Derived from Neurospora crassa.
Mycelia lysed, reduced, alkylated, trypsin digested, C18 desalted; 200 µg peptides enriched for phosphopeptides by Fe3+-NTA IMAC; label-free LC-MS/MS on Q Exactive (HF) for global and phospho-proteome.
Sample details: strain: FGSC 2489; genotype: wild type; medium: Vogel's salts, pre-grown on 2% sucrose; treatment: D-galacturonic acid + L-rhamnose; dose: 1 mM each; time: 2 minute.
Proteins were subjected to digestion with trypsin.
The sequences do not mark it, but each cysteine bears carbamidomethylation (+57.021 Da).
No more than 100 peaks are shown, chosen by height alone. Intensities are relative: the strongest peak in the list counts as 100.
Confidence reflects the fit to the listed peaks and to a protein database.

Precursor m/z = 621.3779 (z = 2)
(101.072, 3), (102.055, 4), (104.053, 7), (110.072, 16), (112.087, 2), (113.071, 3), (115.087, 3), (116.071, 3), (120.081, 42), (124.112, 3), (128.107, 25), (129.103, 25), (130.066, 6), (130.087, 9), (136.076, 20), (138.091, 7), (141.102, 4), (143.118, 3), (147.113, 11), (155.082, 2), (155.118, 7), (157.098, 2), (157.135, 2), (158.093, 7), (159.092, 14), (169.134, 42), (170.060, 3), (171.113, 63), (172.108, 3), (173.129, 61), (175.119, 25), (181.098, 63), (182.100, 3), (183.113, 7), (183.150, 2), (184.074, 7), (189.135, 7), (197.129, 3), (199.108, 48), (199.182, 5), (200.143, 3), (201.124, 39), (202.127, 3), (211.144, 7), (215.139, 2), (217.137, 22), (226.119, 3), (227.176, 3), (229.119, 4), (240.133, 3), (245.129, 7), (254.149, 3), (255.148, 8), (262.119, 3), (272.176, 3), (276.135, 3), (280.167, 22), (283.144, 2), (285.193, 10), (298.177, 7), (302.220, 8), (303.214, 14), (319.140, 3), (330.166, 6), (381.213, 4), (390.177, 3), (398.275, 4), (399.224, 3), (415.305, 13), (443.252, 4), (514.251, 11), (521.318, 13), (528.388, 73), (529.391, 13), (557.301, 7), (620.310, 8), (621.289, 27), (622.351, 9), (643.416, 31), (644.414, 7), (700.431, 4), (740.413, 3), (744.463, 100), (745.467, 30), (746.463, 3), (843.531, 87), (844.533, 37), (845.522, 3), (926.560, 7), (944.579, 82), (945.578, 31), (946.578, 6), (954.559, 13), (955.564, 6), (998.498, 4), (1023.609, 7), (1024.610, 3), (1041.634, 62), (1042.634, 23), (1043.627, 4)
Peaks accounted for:
y1 189.14
y2 302.22
y3 415.31
y4 528.39
y5 643.42
y6 744.46
y7 843.53
y8 944.58
y9 1041.63
y9^2 521.32
b2 201.12
b3 298.18
b4 399.22
y1-NH3 172.11
y2-NH3 285.19
y3-NH3 398.28
b2-H2O 183.11
b3-H2O 280.17
b4-H2O 381.21
a2 173.13
int(TP-CO) 171.11
int(TP-H2O) 181.10
int(TP) 199.11
int(II-CO) 199.18
int(II) 227.18
int(DI) 229.12
int(TDI) 330.17
int(TDII) 443.25
int(PTVTD) 514.25
int(TP-H2O) M+1 182.10
b2 M+1 202.13
y4 M+1 529.39
y5 M+1 644.41
y6 M+1 745.47
y7 M+1 844.53
y8 M+1 945.58
y8 M+2 946.58
y9 M+1 1042.63
Putative peptide: VTPTVTDIIIR(+14.02)
ID confidence: 85%
Other contenders: anything else - 15%
PTMs: methylation on R11
Monoisotopic mass: 1240.7391 Da
Precursor error: +1.7 ppm
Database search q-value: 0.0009
Protein: 40S ribosomal protein S3 (crp-10, Q7RV52)
Taxon: Neurospora crassa
Neutral mass: 1240.741 Da
Order not fixed by the main ion series: V1-T2